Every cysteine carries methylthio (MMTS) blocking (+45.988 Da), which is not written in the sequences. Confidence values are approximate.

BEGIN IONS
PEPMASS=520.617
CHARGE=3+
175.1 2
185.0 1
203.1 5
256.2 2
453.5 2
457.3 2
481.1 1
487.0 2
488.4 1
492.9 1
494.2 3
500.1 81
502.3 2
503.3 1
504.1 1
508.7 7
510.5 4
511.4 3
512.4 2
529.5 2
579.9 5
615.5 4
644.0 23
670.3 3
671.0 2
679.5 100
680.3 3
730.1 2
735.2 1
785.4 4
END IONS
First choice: TTAGATPASSQKPSKK, 99%
PTMs: none
Chemical formula: C65H114N20O24
Precursor neutral mass: 1558.829 Da
Fragment annotation: 203.1 (b2), 579.9 (y11^2), 615.5 (y12^2), 644.0 (y13^2), 670.3 (y14-18^2), 679.5 (y14^2), 730.1 (y15^2), 785.4 (y7-17)

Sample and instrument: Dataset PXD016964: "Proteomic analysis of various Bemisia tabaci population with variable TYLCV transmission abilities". Sample species: Bemisia tabaci. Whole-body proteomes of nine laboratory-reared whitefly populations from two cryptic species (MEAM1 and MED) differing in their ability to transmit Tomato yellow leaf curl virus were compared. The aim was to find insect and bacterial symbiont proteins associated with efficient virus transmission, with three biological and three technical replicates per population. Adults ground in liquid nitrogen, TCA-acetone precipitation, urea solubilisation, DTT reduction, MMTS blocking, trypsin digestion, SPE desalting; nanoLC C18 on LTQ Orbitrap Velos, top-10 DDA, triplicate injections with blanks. Sample conditions: material: whole adult insects; medium: cotton seedlings. Proteins were cut into peptides with trypsin. Instrument of acquisition: LTQ Orbitrap Velos. The fragment scans are low resolution (about ±0.5 m/z).